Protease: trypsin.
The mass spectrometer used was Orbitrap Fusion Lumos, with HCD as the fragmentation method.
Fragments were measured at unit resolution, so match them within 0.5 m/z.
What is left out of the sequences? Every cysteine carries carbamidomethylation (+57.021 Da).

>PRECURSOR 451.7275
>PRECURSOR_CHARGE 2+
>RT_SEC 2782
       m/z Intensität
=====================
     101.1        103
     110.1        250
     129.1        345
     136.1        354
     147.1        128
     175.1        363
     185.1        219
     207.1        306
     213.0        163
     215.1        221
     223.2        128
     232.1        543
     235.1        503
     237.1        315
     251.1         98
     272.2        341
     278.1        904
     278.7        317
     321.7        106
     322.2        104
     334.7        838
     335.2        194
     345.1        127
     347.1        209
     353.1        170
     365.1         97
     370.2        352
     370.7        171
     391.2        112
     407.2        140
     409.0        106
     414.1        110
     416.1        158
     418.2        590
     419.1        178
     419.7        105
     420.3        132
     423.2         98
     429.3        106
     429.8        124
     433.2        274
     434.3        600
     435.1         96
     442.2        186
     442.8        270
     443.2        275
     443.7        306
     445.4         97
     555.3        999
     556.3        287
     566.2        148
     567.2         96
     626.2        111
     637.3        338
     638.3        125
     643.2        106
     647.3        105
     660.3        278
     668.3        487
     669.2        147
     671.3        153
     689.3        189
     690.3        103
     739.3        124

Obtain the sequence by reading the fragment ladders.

The precursor at m/z 451.7275, charge 2+, has a neutral mass of 901.440 Da.

Start at 19.018 (water plus a proton) and follow the y series from the C-terminus:
y1 175.1: +156.1 = R
y2 232.1: +57.0 = G
y3 347.1: +115.0 = D
y4 418.2: +71.1 = A
y5 555.3: +137.1 = H
y6 668.3: +113.0 = L/I
y7 739.3: +71.0 = A
How far from the last y ion to MH+? 163.1 = Y

b series, N-terminal residue first, counted from a proton (1.007):
b2 235.1: +234.1 = a mass that would fit A + Y, or F + S, or H + P, or M(+15.99) + S
b 671.3: +436.2 = residues not identified by this step
MH+ minus water minus the last b ion: 213.1 = a mass that would fit G + R, or N + V

matched_peptide = YALHADGR; calculated_mass = 901.441 Da. These steps cannot tell L from I.

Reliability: secure
Annotated peaks: 175.1: y1+; 232.1: y2+; 347.1: y3+; 418.2: y4+; 555.3: y5+; 278.1: y5++; 668.3: y6+; 334.7: y6++; 739.3: y7+; 370.2: y7++; 235.1: b2+; 671.3: b6+; 215.1: y2-NH3+; 207.1: a2+; 442.8: p-H2O++; 110.1: immonium H; 419.1: y4+ M+1; 669.2: y6+ M+1